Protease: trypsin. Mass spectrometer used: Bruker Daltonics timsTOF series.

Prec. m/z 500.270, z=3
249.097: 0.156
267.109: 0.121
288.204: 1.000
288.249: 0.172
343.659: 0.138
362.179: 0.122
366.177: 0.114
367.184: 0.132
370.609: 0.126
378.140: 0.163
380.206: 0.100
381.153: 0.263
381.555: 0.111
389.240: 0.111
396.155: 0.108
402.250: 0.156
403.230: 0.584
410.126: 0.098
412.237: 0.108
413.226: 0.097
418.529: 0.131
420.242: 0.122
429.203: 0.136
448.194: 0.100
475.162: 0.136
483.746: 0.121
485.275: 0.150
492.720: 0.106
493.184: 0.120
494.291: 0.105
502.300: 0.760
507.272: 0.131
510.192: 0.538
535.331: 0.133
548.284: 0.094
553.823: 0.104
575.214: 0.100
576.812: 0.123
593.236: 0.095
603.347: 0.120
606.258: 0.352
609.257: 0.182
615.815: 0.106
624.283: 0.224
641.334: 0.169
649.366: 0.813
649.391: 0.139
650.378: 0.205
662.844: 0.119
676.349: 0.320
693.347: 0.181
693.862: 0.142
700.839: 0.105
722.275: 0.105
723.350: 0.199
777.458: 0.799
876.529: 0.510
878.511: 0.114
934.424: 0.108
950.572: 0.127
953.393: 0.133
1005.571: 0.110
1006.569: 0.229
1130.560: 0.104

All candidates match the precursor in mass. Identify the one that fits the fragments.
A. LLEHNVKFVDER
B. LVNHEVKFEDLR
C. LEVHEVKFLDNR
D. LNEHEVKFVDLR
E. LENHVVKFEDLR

Best fit: D

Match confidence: confident, 99%
Fragment annotation: 249.097 = internal EH-18, 267.109 = internal EH, 288.204 = y(2), 366.177 = internal HEV, 381.153 = internal NEH, 389.240 = y(6)^2+, 403.230 = y(3), 485.275 = y(4)-17, 494.291 = y(8)-18^2+, 502.300 = y(4), 510.192 = internal NEHE, 606.258 = b(5)-17, 649.366 = y(5), 662.844 = b(11)^2+, 777.458 = y(6), 876.529 = y(7), 1005.571 = y(8)